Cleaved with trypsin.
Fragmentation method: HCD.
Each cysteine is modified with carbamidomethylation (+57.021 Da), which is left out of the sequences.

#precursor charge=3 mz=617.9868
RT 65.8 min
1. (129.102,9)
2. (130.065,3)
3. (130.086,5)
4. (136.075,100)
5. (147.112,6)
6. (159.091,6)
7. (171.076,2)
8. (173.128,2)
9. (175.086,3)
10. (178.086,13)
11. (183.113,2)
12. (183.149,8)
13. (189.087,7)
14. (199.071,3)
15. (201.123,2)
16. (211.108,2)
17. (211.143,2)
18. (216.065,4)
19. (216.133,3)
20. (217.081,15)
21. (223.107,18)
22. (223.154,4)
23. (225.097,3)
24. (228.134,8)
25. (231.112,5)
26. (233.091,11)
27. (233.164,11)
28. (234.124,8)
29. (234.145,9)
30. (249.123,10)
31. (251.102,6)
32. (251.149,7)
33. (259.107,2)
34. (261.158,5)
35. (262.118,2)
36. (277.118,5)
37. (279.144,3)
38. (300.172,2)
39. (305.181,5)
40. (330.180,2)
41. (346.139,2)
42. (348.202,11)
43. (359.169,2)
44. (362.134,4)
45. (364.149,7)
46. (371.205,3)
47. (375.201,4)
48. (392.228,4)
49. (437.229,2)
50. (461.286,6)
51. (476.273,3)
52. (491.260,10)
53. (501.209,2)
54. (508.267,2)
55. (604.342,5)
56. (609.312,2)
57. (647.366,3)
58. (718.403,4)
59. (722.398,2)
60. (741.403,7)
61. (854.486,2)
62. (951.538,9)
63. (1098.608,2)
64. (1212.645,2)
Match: YSEFINFPIHIWASK, 0.99
Modified residues: none | Theoretical neutral mass: 1850.9356 Da | Precursor mass error: +1.6 ppm | Intensity explained: 87% | Backbone bonds with an ion: 11 of 14 | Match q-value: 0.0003 | Measured neutral mass: 1850.939 Da | Residues the ladder does not order: Y1-S2, E3-I5
Interpreted peaks: 129.102 y1-18, 130.086 y1-17, 136.075 Imm-Y, 147.112 y1, 159.091 Imm-W, 183.149 internal PI-28, 189.087 internal SE-28, 199.071 internal SE-18, 211.143 internal PI, 216.133 y2-18, 217.081 internal SE, 223.107 a2, 223.154 internal IH-28, 228.134 internal IN, 233.091 b2-18, 233.164 internal FI-28, 234.124 internal NF-28, 234.145 y2, 249.123 internal EF-28, 251.102 b2, 251.149 internal IH, 259.107 internal EF-18, 261.158 internal FI, 262.118 internal NF, 277.118 internal EF, 300.172 internal IW, 305.181 y3, 346.139 internal SEF-18, 348.202 internal PIH, 359.169 internal NFP, 362.134 b3-18, 364.149 internal SEF, 371.205 y6^2, 375.201 internal FIN, 437.229 internal HIW, 461.286 internal PIHI, 476.273 y8^2, 491.260 y4, 508.267 internal HIWA, 604.342 y5, 647.366 internal PIHIW, 718.403 internal PIHIWA, 741.403 y6, 854.486 y7, 951.538 y8, 1098.608 y9, 1212.645 y10